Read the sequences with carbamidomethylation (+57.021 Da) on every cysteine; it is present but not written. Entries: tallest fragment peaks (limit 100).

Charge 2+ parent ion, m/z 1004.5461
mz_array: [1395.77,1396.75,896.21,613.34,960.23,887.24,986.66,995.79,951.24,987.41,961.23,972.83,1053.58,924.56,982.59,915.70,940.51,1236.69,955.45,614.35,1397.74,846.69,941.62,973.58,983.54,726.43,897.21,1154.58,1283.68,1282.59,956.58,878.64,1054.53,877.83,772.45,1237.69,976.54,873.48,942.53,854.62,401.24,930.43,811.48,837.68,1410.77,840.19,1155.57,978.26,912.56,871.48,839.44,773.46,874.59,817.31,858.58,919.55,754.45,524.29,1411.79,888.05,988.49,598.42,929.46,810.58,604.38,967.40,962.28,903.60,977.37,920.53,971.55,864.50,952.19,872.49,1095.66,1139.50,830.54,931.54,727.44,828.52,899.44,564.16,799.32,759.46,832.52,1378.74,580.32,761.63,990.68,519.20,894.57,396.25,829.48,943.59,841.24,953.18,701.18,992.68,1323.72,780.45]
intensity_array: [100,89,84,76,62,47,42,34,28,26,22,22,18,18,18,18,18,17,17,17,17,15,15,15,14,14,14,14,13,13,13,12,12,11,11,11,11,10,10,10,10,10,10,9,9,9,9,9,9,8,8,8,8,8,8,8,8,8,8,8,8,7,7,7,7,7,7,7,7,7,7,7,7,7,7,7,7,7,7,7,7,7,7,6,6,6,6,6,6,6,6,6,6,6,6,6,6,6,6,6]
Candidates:
1. HFVTISSPLATQIPQAVGAA: 99%
Modifications: none | Calculated mass: 2007.0789 Da | Mass error: -0.6 ppm | Explained intensity: 50% | Bonds covered: 11 of 19 | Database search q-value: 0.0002 | Measured neutral mass: 2007.078 Da | Order not shown by the fragments: H1-I5, P8-L9, P14-V17
Explained peaks: 1395.77 is b13 | 1396.75 is b13 iso1 | 896.21 is b17(2+) | 613.34 is y7 | 960.23 is b19(2+) | 995.79 is p-H2O(2+) | 1053.58 is b10 | 924.56 is b18(2+) | 982.59 is b9 | 1236.69 is y13 | 955.45 is y10 | 614.35 is y7 iso1 | 983.54 is b9 iso1 | 726.43 is y8 | 1154.58 is b11 | 1282.59 is b12 | 956.58 is y10 iso1 | 1054.53 is b10 iso1 | 772.45 is b7 | 1237.69 is y13 iso1 | 854.62 is y9 | 1410.77 is y15 | 1155.57 is b11 iso1 | 754.45 is b7-H2O | 1411.79 is y15 iso1 | 598.42 is b5 | 727.44 is y8 iso1 | 1378.74 is b13-NH3 | 580.32 is b5-H2O | 1323.72 is y14

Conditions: Conditions of this sample: run type: standard; material: synthetic tryptic peptide pool. Instrument used: Orbitrap Fusion ETD. Fragmentation used: CID. The fragment scans are low resolution (about ±0.5 m/z). No biological sample was used; the peptides were synthesised.